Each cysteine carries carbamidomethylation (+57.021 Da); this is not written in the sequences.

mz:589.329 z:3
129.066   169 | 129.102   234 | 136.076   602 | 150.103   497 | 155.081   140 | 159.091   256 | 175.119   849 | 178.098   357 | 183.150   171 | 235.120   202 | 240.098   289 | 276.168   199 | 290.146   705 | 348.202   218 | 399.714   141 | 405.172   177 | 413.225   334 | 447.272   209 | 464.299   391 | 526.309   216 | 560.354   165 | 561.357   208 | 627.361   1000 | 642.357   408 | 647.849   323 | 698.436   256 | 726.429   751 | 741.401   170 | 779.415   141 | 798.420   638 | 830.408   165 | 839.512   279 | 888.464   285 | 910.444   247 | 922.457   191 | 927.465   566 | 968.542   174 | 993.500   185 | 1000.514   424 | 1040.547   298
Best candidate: RPPIYVLEGNTLHTR
Conf.: secure
Other candidates: none found
PTMs: none; From protein: Oxidoreductase, 2-nitropropane dioxygenase family (MXAN_0483, Q1DF20); Protein positions: 31-45; Organism: Myxococcus xanthus; Neutral mass: 1764.965 Da; Order not shown by the fragments: R1-I4, N10-T11
Matched peaks:
* 175.119 = y1+ +R
* 276.168 = y2+ +T
* 413.225 = y3+ +H
* 526.309 = y4+ +L
* 741.401 = y6+ +NT
* 798.420 = y7+ +G
* 399.714 = y7++
* 927.465 = y8+ +E
* 1040.547 = y9+ +L
* 464.299 = b4+
* 627.361 = b5+ +Y
* 726.429 = b6+ +V
* 839.512 = b7+ +L
* 910.444 = y8-NH3+
* 447.272 = b4-NH3+
* 698.436 = a6+
* 136.076 = immonium Y

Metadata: The sample was taken from Myxococcus xanthus DK 1622. Cleavage enzyme: trypsin. Measurements were performed with Q Exactive as the instrument.